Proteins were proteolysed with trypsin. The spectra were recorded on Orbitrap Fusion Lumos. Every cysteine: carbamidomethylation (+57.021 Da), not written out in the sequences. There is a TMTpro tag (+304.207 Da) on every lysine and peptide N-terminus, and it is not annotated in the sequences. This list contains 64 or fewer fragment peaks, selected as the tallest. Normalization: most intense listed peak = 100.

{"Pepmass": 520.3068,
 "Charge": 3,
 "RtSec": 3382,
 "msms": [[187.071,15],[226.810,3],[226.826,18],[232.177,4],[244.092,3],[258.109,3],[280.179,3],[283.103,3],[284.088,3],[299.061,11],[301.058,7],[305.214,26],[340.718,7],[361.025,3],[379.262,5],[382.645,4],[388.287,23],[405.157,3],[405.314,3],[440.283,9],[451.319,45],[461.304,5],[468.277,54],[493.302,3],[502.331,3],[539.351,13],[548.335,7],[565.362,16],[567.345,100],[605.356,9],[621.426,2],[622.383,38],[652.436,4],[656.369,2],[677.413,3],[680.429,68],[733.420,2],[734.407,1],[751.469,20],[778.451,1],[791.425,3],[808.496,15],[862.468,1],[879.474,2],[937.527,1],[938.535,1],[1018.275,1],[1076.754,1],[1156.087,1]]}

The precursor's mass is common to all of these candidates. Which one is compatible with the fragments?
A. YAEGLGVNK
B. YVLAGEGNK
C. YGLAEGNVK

Option B. b and y ions with a match: 3 for A, 8 for B and 2 for C.

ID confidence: 99%
Peaks accounted for:
  451.319 y1+ +K
  565.362 y2+ +N
  622.383 y3+ +G
  468.277 b1+ +Y
  567.345 b2+ +V
  680.429 b3+ +L
  751.469 b4+ +A
  937.527 b6+ +GE
  548.335 y2-NH3+
  605.356 y3-NH3+
  733.420 y4-H2O+
  791.425 y5-NH3+
  440.283 a1+
  539.351 a2+
  652.436 a3+
  187.071 int GE
  244.092 int GEG
  258.109 int AGE
  305.214 cleaved tag
  938.535 b6+ 13C